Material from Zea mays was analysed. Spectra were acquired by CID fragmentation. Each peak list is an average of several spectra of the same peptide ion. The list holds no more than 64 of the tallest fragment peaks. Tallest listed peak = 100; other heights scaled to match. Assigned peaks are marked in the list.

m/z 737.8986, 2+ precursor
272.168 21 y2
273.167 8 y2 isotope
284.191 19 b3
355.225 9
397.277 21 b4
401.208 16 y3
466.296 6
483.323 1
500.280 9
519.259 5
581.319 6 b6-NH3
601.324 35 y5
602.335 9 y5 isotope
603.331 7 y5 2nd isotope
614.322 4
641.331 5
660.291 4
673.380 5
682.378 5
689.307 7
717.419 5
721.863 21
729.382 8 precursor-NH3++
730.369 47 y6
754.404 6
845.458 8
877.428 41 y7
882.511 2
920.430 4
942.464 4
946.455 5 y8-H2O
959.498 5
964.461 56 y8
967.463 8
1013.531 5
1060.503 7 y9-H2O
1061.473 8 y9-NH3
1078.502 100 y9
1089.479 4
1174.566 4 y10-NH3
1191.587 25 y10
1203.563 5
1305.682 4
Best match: GILINSFESLEPR
Match probability: 0.99
Alternatives: n/a
PTMs: none | Elemental formula: C66H107N17O21 | Intensity explained: 76% | Bond coverage: 8 of 12